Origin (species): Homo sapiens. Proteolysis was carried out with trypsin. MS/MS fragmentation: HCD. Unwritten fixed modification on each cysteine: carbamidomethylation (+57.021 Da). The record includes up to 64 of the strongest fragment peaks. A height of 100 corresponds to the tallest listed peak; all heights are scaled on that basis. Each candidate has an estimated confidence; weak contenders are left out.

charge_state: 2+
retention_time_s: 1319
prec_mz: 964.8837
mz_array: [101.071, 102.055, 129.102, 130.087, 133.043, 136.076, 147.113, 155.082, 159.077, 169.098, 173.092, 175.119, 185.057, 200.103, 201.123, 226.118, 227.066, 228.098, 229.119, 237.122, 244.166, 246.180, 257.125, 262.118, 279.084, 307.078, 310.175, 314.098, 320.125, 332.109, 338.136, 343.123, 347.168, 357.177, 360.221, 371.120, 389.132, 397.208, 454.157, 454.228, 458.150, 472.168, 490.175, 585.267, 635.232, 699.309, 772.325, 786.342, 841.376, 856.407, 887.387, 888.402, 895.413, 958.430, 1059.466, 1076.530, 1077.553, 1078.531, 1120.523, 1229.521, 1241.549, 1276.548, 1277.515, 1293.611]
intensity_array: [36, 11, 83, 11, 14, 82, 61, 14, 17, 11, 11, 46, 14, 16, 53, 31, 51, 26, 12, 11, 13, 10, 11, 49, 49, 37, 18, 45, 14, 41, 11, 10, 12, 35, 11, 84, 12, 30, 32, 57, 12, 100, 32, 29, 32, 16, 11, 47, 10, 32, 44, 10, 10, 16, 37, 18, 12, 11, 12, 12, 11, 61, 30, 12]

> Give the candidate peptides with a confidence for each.
[Acetyl]-SDSGTYGCTATSNMGSYK [99%]

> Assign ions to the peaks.
102.055 a(1)
129.102 y(1)-H2O
130.087 y(1)-NH3
133.043 imm(C(cam))
136.076 imm(Y)
147.113 y(1)
155.082 internal TA-H2O
159.077 internal GT
173.092 internal TA
227.066 b(2)-H2O
310.175 y(2)
314.098 b(3)-H2O
332.109 b(3)
371.120 b(4)-H2O
389.132 b(4)
397.208 y(3)
454.228 y(4)
472.168 b(5)-H2O
490.175 b(5)
585.267 y(5)
635.232 b(6)-H2O
699.309 y(6)
786.342 y(7)
887.387 y(8)
958.430 y(9)
1059.466 y(10)

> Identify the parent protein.
Cell adhesion molecule 3 (CADM3, Q8N126), residues 292 to 309.

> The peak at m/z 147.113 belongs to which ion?
What appears at m/z 147.113 is y(1), namely the last residue (K), charge 1+.

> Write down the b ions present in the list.
b3, b4 and b5.

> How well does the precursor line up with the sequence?
The mass error is -1.8 ppm, as the calculated m/z is 964.8855.